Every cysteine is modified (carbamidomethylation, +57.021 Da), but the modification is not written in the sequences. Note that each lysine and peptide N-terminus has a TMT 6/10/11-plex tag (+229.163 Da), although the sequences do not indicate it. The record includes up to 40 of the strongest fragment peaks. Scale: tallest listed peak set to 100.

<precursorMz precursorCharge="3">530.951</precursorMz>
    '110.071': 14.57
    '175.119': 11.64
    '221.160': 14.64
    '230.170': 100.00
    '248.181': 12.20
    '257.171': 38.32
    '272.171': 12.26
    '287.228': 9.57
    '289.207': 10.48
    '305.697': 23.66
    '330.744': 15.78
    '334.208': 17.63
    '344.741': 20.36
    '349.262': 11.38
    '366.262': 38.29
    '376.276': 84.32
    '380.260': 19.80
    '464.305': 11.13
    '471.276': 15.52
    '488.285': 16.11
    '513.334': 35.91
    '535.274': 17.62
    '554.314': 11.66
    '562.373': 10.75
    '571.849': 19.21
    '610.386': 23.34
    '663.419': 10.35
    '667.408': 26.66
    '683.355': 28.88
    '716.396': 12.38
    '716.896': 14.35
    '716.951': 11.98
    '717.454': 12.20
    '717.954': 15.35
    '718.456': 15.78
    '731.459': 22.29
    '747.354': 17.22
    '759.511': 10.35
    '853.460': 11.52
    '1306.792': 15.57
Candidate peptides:
* SM(+15.99)AM(+15.99)ELGPHK, probability 99%
Modifications: oxidation on M2 and oxidation on M4 | Chemical formula: C62[13C]8H117N15[15N]2O20S2 | Intensity explained: 51% | Cleavages seen: 5 of 9 | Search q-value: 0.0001 | Measured neutral mass: 1589.831 Da
Peak identities: 376.276 is y_1, 513.334 is y_2, 257.171 is y_2 2+, 610.386 is y_3, 305.697 is y_3 2+, 667.408 is y_4, 334.208 is y_4 2+, 535.274 is b_3, 471.276 is b_3-CH4SO, 747.354 is b_5-CH4SO, 289.207 is a_1, 110.071 is Imm-H, 230.170 is whole tag

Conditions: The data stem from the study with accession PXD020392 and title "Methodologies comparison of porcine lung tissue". The sample material stems from Sus scrofa domesticus. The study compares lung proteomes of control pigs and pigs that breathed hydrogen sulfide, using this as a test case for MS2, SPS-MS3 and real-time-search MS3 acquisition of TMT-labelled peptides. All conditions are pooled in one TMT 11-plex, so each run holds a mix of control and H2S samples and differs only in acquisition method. Recorded for this sample: material: lung tissue; tmt mix: control and hydrogen sulfide inhalation lung samples; fraction: fraction 4. Proteins were cut into peptides with trypsin. Spectra were recorded on Orbitrap Fusion Lumos using HCD fragmentation.